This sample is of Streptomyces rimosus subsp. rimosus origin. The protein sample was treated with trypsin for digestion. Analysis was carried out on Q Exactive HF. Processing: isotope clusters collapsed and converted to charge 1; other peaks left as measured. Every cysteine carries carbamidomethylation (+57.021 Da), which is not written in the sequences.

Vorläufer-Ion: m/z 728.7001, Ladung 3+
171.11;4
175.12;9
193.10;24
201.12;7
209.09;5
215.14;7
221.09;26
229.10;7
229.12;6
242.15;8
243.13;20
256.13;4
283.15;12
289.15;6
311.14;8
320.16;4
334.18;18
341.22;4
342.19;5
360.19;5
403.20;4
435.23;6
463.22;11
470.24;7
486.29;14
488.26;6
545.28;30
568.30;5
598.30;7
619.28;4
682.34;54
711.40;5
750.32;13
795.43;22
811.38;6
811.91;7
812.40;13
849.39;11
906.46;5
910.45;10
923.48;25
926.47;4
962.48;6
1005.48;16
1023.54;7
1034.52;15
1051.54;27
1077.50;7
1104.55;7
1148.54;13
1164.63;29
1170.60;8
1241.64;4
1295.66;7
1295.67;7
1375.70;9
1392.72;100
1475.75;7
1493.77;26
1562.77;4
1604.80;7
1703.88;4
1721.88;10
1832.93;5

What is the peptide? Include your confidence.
{"GYLEVETPMLQQIHGGANAR": 0.99}

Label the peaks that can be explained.
- 175.12: y1
- 193.10: a2
- 201.12: int. EV-28
- 215.14: int. LE-28
- 221.09: b2
- 229.10: int. PM
- 229.12: int. EV
- 242.15: int. LQ
- 243.13: int. LE
- 334.18: b3
- 342.19: y3-18
- 435.23: a4
- 463.22: b4
- 470.24: int. PMLQ
- 488.26: y5
- 545.28: y6
- 598.30: int. PMLQQ
- 682.34: y7
- 795.43: y8
- 811.91: y15^2
- 906.46: y9-17
- 923.48: y9
- 1034.52: y10-17
- 1051.54: y10
- 1164.63: y11
- 1295.66: y12
- 1375.70: y13-17
- 1392.72: y13
- 1475.75: y14-18
- 1493.77: y14
- 1604.80: y15-18
- 1703.88: y16-18
- 1721.88: y16
- 1832.93: y17-18